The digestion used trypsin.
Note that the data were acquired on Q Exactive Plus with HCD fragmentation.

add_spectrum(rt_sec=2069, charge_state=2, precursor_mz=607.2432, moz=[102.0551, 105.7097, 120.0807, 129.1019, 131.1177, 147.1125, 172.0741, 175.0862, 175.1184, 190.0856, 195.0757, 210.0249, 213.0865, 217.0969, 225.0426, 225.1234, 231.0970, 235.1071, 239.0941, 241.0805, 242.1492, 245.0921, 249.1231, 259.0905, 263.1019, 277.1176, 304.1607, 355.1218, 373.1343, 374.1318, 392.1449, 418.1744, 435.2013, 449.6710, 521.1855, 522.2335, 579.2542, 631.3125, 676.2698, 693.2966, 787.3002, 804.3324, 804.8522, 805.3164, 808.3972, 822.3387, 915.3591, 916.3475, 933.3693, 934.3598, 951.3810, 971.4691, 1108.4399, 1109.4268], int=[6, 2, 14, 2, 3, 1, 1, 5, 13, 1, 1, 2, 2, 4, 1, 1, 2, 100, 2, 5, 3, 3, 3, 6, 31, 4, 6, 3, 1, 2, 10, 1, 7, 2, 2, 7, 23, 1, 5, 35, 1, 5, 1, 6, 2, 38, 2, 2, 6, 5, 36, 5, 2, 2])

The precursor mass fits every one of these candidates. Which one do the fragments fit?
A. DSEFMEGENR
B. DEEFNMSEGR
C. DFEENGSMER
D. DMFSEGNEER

DFEENGSMER, listed as C. Matching b and y ions: 1 for A, 4 for B, 11 for C and 2 for D.

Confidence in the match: almost certain
Marked peaks: 102.06 is imm E, 120.08 is imm F, 175.12 is y1, 231.10 is internal-EE-CO, 235.11 is a2, 241.08 is internal-EE-H2O, 245.09 is b2-H2O, 249.12 is internal-FE-CO, 259.09 is internal-EE, 263.10 is b2, 277.12 is internal-FE, 304.16 is y2, 355.12 is internal-EEN-H2O, 373.13 is internal-EEN, 374.13 is b3-H2O, 392.14 is b3, 418.17 is y3-NH3, 435.20 is y3, 521.19 is b4, 522.23 is y4, 579.25 is y5, 676.27 is y6-NH3, 693.30 is y6, 804.33 is y7-H2O, 805.32 is y7-NH3, 822.34 is y7, 933.37 is y8-H2O, 934.36 is y8-NH3, 951.38 is y8